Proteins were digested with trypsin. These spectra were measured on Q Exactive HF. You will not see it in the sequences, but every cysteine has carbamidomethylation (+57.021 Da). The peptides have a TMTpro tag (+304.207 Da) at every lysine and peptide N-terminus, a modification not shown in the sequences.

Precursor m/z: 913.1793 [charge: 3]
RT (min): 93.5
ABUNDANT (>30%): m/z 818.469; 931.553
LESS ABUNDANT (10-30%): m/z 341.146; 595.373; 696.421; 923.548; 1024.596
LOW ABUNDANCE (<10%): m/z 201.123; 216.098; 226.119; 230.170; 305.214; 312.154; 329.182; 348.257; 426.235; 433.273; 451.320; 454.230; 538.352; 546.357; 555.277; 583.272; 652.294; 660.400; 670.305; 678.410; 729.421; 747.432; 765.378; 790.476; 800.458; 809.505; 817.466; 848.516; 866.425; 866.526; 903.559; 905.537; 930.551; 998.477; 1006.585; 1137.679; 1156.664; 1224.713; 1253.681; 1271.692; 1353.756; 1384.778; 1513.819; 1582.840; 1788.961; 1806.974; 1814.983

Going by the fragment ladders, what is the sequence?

A neutral mass of 2736.516 Da follows from the precursor at m/z 913.1793 with charge 3+.

y series, read from the C-terminus, starting from water plus a proton (19.018):
y1 451.320: +432.302 = K(+304.21)
y2 538.352: +87.032 = S
y3 595.373: +57.021 = G
y4 696.421: +101.048 = T
y5 809.505: +113.084 = L/I
y6 866.526: +57.021 = G
y7 923.548: +57.022 = G
y8 1024.596: +101.048 = T
y9 1137.679: +113.083 = L/I
y10 1224.713: +87.034 = S
y11 1353.756: +129.043 = E
y(n) 1806.974: +453.218 = residues not identified by this step
From the last y ion to the whole peptide (MH+): 930.55 = residues not identified by this step

The b series is read from the N-terminus and starts from a proton (1.007):
b1 433.273: +432.266 = Q with the terminal +304.21
b2 546.357: +113.084 = L/I
b3 660.400: +114.043 = N
b4 747.432: +87.032 = S
b5 818.469: +71.037 = A
b6 931.553: +113.084 = L/I
b8 1156.664: +225.111 = a gap (could be P + Q, in either order)
b9 1271.692: +115.028 = D
b10 1384.778: +113.086 = L/I
b11 1513.819: +129.041 = E
b(n) 1814.983: +301.164 = residues not identified by this step

Reading, N- to C-terminus: QLNSAL<gap 225.111>DLESLTGGLTGSK (unresolved stretches are given as masses). Read L as L or I.

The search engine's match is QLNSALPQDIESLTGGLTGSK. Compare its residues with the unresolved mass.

Gap 225.111 -> PQ (225.111)
The peptide's calculated mass is 2736.515 Da.

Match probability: 0.99
Peak annotations: 451.320: y1+; 538.352: y2+; 595.373: y3+; 696.421: y4+; 809.505: y5+; 866.526: y6+; 923.548: y7+; 1024.596: y8+; 1137.679: y9+; 1224.713: y10+; 1353.756: y11+; 1806.974: y15+; 433.273: b1+; 546.357: b2+; 660.400: b3+; 747.432: b4+; 818.469: b5+; 931.553: b6+; 1156.664: b8+; 1271.692: b9+; 1384.778: b10+; 1513.819: b11+; 1814.983: b14+; 678.410: y4-H2O+; 848.516: y6-H2O+; 905.537: y7-H2O+; 1006.585: y8-H2O+; 1788.961: y15-H2O+; 729.421: b4-H2O+; 800.458: b5-H2O+; 1253.681: b9-H2O+; 1582.840: b12-H2O+; 790.476: a5+; 903.559: a6+; 201.123: int SL; 216.098: int TGG; 226.119: int PQ; 329.182: int LTGG; 341.146: int PQD; 454.230: int LPQD; 583.272: int PQDIE; 670.305: int PQDIES; 305.214: tag ion